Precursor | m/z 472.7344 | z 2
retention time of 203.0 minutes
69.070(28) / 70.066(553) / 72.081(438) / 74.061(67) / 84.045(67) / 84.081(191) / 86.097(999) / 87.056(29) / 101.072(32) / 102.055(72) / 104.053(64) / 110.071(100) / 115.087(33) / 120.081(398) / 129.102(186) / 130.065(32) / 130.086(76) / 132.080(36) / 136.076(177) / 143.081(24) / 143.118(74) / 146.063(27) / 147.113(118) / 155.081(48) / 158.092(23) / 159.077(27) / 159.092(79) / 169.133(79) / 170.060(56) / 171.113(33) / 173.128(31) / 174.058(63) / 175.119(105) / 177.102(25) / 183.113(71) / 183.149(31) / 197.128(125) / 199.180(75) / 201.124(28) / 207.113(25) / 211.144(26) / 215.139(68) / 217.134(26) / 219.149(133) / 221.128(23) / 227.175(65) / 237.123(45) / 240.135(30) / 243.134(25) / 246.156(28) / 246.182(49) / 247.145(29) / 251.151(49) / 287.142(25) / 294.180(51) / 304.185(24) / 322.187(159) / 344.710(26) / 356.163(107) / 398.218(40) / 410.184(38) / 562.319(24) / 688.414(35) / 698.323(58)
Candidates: {"VFNFDFR": 0.85}
Mods: none
Error: -1.0 ppm
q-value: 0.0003
Precursor neutral mass: 943.454 Da
Explained peaks:
72.081 imm V
87.056 imm N
120.081 imm F
158.092 y1-NH3
175.119 y1
219.149 a2
247.145 b2
322.187 y2
698.323 y5

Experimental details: Species in the dataset: Callithrix jacchus and Mus musculus. The study tracks how the protein composition of the postsynaptic density changes during brain development in mice (2 to 12 weeks) and common marmosets (0 to 24 months) using label-free proteomics of purified postsynaptic density fractions. This dataset holds a single marmoset brain run, so it supports no within-dataset comparison. Sample conditions: health: normal; time: adult; extract: postsynaptic density fraction. Enzyme: trypsin. Fragmentation: HCD; instrument: Q Exactive HF-X.